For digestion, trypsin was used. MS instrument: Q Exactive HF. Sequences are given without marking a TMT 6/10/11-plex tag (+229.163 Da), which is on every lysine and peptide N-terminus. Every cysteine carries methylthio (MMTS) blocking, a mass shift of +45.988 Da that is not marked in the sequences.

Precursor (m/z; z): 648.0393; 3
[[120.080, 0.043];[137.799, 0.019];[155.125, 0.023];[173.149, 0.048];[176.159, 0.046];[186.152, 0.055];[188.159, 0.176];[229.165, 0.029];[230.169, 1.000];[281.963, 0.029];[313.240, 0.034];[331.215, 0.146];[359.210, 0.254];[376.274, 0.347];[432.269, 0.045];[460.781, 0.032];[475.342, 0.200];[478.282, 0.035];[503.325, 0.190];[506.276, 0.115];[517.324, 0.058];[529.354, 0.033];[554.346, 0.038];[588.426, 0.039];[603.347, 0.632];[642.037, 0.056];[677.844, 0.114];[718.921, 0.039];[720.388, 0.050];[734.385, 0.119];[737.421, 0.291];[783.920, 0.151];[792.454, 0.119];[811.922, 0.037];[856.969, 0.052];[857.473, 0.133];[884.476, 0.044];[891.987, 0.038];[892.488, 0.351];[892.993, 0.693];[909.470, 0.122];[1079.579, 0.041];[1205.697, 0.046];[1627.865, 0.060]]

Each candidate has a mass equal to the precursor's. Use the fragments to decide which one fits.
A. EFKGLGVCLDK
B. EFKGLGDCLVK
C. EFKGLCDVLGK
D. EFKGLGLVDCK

Answer: B

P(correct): 99%
Peak assignments: 376.274 [y1], 475.342 [y2], 588.426 [y3], 737.421 [y4], 909.470 [y6], 1079.579 [y8], 718.921 [y9^2+], 792.454 [y10^2+], 359.210 [b1], 506.276 [b2], 432.269 [b3^2+], 460.781 [b4^2+], 517.324 [b5^2+], 1205.697 [b7], 603.347 [b7^2+], 677.844 [b8^2+], 734.385 [b9^2+], 783.920 [b10^2+], 720.388 [y4-17], 331.215 [a1], 478.282 [a2], 642.037 [parent-18^3+], 120.080 [immonium F], 230.169 [intact tag]